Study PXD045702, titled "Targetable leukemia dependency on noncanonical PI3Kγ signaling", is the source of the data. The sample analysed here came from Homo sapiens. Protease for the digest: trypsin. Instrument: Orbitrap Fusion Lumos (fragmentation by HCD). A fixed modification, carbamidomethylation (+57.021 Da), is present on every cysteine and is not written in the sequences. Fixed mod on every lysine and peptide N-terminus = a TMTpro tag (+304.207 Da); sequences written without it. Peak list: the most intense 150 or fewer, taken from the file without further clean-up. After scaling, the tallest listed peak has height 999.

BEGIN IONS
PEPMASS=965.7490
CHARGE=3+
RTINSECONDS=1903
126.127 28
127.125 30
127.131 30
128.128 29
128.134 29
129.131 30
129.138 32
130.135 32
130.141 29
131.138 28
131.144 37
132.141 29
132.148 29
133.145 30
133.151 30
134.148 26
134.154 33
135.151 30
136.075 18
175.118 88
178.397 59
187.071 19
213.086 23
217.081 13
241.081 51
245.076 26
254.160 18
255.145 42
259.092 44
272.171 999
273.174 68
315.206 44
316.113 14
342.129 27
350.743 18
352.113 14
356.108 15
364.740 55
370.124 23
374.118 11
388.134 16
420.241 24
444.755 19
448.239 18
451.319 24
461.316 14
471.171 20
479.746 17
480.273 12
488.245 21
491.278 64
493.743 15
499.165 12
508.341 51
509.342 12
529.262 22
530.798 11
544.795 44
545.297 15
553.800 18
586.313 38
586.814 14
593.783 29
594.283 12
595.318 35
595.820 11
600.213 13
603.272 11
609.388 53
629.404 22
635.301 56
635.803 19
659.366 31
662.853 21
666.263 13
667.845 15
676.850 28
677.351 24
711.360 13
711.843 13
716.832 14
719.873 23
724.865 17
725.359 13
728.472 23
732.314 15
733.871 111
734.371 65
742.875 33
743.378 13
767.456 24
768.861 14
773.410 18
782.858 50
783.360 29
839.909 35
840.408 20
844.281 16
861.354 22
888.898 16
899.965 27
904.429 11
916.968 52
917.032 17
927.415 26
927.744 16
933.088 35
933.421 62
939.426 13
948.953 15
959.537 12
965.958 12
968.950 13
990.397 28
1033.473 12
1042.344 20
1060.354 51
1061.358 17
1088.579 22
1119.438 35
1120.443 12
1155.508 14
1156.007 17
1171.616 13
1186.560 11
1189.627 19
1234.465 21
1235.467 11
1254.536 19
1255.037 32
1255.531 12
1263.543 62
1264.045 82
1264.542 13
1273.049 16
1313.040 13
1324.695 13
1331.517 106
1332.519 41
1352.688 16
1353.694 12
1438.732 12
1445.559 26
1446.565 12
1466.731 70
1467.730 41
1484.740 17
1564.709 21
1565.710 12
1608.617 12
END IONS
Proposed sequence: RVS(+79.97)VCAETYNPDEEEEDTDPR
Confidence: almost certain, 99%
Mods: phosphorylation on S3; Chemical formula: C109[13C]7H181N30[15N]2O50PS; Calculated monoisotopic mass: 2894.2238 Da; Precursor mass error: +0.5 ppm; Explained intensity: 77%; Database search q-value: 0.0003; Protein: cAMP-dependent protein kinase type II-alpha regulatory subunit (PRKAR2A, P13861); Protein's organism: Homo sapiens; Order not fixed by the main ion series: V2-C5, T18-D19
Assignments:
175.118 → y1
272.171 → y2
488.245 → y4
603.272 → y5
732.314 → y6
861.354 → y7
990.397 → y8
1119.438 → y9
1234.465 → y10
1331.517 → y11
666.263 → y11++
1445.559 → y12
1608.617 → y13
461.316 → b1
493.743 → b5++
529.262 → b6++
1186.560 → b7
593.783 → b7++
1564.709 → b10
782.858 → b10++
888.898 → b12++
254.160 → y2-H2O
255.145 → y2-NH3
629.404 → b3-H3PO4
315.206 → b3-H3PO4++
728.472 → b4-H3PO4
364.740 → b4-H3PO4++
444.755 → b5-H3PO4++
959.537 → b6-H3PO4
480.273 → b6-H3PO4++
1088.579 → b7-H3PO4
544.795 → b7-H3PO4++
1189.627 → b8-H3PO4
595.318 → b8-H3PO4++
635.301 → b8-H2O++
1352.688 → b9-H3PO4
676.850 → b9-H3PO4++
716.832 → b9-H2O++
1466.731 → b10-H3PO4
733.871 → b10-H3PO4++
839.909 → b12-H3PO4++
904.429 → b13-H3PO4++
968.950 → b14-H3PO4++
1033.473 → b15-H3PO4++
1155.508 → b17-H3PO4++
1263.543 → b19-H3PO4++
933.088 → p-H3PO4+++
213.086 → internal-PD
217.081 → internal-DT
241.081 → internal-EE-H2O
245.076 → internal-DE
259.092 → internal-EE
342.129 → internal-PDE
356.108 → internal-DEE-H2O
370.124 → internal-EEE-H2O
374.118 → internal-DEE
388.134 → internal-EEE
471.171 → internal-PDEE
600.213 → internal-PDEEE
136.075 → Imm-Y
126.127 → tag reporter
127.125 → tag reporter
127.131 → tag reporter
128.128 → tag reporter
128.134 → tag reporter
129.131 → tag reporter
129.138 → tag reporter
130.135 → tag reporter
130.141 → tag reporter
131.138 → tag reporter
131.144 → tag reporter
132.141 → tag reporter
132.148 → tag reporter
133.145 → tag reporter
133.151 → tag reporter
134.148 → tag reporter
134.154 → tag reporter
135.151 → tag reporter
273.174 → y2 M+1
545.297 → b7-H3PO4++ M+1
594.283 → b7++ M+1
595.820 → b8-H3PO4++ M+1
635.803 → b8-H2O++ M+1
677.351 → b9-H3PO4++ M+1
734.371 → b10-H3PO4++ M+1
783.360 → b10++ M+1
840.408 → b12-H3PO4++ M+1
933.421 → p-H3PO4+++ M+1
1120.443 → y9 M+1
1156.007 → b17-H3PO4++ M+1
1235.467 → y10 M+1
1264.045 → b19-H3PO4++ M+1
1264.542 → b19-H3PO4++ M+2
1332.519 → y11 M+1
1353.694 → b9-H3PO4 M+1
1446.565 → y12 M+1
1467.730 → b10-H3PO4 M+1
1565.710 → b10 M+1